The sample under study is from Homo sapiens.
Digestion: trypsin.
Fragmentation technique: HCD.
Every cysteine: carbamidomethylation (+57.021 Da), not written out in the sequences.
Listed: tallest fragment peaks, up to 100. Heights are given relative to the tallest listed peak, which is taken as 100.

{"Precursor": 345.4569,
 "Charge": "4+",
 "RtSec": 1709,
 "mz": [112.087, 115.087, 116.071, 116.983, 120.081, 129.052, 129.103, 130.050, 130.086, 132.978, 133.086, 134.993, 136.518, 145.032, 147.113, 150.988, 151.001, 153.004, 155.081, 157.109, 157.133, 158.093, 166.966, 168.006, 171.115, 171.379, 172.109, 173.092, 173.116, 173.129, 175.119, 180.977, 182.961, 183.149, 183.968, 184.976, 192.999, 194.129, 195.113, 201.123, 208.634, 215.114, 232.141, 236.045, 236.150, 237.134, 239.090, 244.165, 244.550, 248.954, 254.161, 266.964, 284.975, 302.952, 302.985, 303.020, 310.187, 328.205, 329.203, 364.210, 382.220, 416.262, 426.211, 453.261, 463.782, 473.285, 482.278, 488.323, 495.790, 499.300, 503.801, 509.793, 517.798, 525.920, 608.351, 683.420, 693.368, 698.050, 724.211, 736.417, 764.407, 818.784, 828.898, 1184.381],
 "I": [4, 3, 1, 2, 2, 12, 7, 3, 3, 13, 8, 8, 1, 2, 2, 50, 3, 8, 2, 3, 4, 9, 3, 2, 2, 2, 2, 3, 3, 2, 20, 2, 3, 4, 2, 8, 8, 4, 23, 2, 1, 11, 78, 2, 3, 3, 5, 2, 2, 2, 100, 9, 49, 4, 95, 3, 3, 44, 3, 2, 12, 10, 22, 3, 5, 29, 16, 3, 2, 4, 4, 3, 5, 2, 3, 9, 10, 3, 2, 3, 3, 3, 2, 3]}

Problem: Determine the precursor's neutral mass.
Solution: It comes to 1377.798 Da, via (m/z − 1.00728) × 4.

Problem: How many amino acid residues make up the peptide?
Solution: Number of residues: 13.

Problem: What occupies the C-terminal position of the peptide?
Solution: Arginine [R].

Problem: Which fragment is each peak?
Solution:
112.087  Imm-R-NH3
157.109  y(1)-H2O+
158.093  y(1)-NH3+
173.116  y(3)++
175.119  y(1)+
208.634  y(4)++
215.114  y(2)-NH3+
232.141  y(2)+
236.150  b(2)-H2O+
237.134  b(2)-NH3+
254.161  b(2)+
364.210  b(3)-H2O+
382.220  b(3)+
416.262  y(4)+
453.261  b(4)+
463.782  y(9)++
473.285  y(5)+
482.278  b(9)++
499.300  y(10)++
517.798  b(10)++
683.420  y(7)+

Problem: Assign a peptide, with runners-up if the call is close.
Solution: RPQASRPLGALGR (99%)

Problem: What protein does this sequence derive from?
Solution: Protein SFI1 homolog (SFI1, A8K8P3), residues 976 to 988.

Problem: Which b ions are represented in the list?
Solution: b2, b3, b4, b9 and b10.

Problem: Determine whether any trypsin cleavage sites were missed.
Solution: No missed sites.